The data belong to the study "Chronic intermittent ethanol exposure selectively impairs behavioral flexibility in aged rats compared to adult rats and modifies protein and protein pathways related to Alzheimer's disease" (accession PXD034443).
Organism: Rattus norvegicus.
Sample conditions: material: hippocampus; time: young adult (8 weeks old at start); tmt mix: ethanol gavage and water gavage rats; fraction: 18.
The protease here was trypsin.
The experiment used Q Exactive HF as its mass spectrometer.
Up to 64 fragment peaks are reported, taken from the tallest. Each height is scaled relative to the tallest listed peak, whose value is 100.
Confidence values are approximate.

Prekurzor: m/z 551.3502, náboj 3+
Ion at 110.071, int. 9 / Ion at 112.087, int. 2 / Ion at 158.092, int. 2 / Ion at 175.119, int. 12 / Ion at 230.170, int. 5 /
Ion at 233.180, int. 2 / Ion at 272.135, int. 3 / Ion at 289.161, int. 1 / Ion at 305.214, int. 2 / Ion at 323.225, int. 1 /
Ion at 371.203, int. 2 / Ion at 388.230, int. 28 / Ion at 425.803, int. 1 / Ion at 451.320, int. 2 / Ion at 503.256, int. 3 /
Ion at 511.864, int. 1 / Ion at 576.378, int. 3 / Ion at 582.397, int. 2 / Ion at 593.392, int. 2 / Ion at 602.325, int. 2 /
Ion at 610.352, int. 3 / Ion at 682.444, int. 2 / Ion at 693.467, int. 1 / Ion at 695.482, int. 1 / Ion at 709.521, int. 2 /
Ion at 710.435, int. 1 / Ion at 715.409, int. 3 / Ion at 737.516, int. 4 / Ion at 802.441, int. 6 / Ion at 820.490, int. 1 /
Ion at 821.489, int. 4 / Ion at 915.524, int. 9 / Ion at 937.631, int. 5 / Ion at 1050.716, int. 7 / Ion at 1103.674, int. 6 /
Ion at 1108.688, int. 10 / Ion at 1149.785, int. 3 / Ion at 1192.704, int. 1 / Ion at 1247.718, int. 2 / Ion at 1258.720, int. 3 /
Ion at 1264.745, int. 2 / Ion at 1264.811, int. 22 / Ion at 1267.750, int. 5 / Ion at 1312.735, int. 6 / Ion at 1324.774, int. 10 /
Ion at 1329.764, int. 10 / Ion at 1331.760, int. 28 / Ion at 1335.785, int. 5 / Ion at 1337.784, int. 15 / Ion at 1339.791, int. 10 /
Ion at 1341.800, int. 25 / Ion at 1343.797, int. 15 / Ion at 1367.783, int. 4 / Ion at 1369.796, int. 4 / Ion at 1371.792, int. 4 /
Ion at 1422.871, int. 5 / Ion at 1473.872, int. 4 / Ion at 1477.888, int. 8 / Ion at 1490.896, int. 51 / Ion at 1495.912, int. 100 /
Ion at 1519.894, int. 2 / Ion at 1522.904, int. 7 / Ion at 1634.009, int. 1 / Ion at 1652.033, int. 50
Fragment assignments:
y1 175.119
y2 289.161
y3 388.230
y4 503.256
y5 602.325
y6 715.409
y7 802.441
y8 915.524
b1 737.516
b2^2 425.803
b3 937.631
b4 1050.716
b5 1149.785
b6 1264.811
b7^2 682.444
y1-NH3 158.092
y2-NH3 272.135
y3-NH3 371.203
a1 709.521
precursor 1652.033
immonium R-NH3 112.087
tag ion 305.214
ID: (tmtpro)-K(tmtpro)LSLVDVNR
Reliability: 99%
Calculated mass: 1651.0278 Da; Error: +0.6 ppm; Bond coverage: 8 of 8; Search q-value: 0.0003; Protein match: SPRY domain-containing protein 4 (Spryd4, Q4FZT8); Order taken from the database: none